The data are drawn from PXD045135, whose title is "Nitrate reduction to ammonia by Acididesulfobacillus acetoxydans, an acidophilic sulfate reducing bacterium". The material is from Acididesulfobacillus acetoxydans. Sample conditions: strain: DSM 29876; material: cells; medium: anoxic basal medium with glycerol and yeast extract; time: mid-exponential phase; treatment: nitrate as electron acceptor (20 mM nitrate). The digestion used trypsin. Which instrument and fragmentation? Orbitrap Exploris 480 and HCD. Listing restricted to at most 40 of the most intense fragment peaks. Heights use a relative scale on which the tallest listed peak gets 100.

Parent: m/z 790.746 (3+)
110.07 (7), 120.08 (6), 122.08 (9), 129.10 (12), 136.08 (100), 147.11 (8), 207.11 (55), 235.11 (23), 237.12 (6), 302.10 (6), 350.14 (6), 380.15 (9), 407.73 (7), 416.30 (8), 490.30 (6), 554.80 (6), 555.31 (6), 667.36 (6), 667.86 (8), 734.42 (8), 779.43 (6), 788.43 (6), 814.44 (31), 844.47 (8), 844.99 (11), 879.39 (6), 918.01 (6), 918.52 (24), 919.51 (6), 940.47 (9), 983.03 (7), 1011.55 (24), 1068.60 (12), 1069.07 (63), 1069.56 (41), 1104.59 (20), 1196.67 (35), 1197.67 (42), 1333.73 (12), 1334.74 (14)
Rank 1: YANGEFIQ(+0.98)IHPTAIPGEDKLR 0.40; alternatively YAN(+0.98)GEFIQIHPTAIPGEDKLR 0.30
The peaks do not settle the modification site.
Measured neutral mass: 2369.216 Da
Ion assignments (top candidate): 110.07 Imm-H; 120.08 Imm-F; 136.08 Imm-Y; 207.11 a2; 235.11 b2; 302.10 internal GED; 407.73 y7++; 416.30 y3; 667.36 y12++; 667.86 y12++ isotope; 779.43 y14-H2O++; 788.43 y14++; 814.44 y7; 983.03 y17++; 1011.55 y18++; 1196.67 y11; 1197.67 y11 isotope; 1333.73 y12; 1334.74 y12 isotope